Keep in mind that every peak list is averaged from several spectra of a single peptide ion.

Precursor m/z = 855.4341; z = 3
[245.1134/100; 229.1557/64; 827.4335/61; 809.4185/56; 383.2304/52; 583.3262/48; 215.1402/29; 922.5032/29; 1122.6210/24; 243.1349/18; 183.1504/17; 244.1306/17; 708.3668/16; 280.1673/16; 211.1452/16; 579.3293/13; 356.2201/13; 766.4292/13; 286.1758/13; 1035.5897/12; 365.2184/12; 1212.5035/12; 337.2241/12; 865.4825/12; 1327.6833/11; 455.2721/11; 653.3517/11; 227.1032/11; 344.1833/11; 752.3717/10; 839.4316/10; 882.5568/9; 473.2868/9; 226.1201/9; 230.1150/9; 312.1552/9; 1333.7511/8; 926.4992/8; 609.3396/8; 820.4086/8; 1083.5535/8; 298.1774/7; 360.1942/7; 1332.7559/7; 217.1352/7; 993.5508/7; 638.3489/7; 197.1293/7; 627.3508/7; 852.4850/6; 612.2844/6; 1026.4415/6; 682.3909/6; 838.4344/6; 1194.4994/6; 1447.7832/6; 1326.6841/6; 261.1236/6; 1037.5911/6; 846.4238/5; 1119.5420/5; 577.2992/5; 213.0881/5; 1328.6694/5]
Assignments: y5 579.3293; y6 +E 708.3668; y7 +T 809.4185; y8 +I 922.5032; y9 +L 1035.5897; y10 +S 1122.6210; y12 +PL 1332.7559; y12 isotope 1333.7511
Best match: WTSQSALDLGE[Carboxy]PLSLITESVFAR [90%]
Explained intensity: 17%
Protein: 6-phosphogluconate dehydrogenase, decarboxylating (gnd, P00350)
Location: 265-287
Residues the ladder does not order: W1-E11, P12-L13, S19-R23

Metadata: The sample analysed here came from Escherichia coli. Method used for fragmentation: HCD.